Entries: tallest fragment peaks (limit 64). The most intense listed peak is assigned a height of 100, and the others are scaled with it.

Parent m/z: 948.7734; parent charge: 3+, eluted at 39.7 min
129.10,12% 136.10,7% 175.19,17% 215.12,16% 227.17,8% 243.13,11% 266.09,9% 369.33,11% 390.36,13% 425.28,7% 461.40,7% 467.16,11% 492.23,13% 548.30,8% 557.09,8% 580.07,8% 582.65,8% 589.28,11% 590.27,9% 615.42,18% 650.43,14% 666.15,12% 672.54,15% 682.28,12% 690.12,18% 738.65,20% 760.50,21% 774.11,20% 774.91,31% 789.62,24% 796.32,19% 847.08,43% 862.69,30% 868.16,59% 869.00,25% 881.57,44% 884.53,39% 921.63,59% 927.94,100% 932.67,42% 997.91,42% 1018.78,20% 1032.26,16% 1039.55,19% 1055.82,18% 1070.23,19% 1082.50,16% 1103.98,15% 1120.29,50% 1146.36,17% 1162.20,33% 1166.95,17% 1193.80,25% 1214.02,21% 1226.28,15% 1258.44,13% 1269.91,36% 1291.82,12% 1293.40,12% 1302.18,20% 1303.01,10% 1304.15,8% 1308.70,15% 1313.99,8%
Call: LESEM[Oxidation]EDAYHEHQANLLRQDLMR (confidence 99%)
Mods: oxidation on M5
Theoretical neutral mass: 2843.2967 Da
Precursor error: +0.6 ppm
Cleavages seen: 12 of 22
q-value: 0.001
Neutral mass: 2843.298 Da
Residues whose order the peaks leave open: L1-E2, Y9-Q13, N15-D20
Peak assignments:
136.10 → immonium Y
175.19 → y1+
215.12 → a2+
243.13 → b2+
461.40 → b8++
557.09 → b14-H2O+++
580.07 → y9++
615.42 → y10++
796.32 → y19+++
847.08 → b21+++
868.16 → y21+++
997.91 → y16++
1055.82 → y17++
1120.29 → y18++
1193.80 → y19++
1214.02 → b20++
1258.44 → y20++
1269.91 → b21++

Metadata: organism=Homo sapiens. The sample: strain: HEK293T; material: cells; extract: GFP-Trap immunoprecipitate, on-bead tryptic digest. Peptides were generated by digestion with trypsin. Mass spectrometer Orbitrap Fusion, fragmentation HCD. Fragment masses are of low resolution, good to about 0.5 m/z.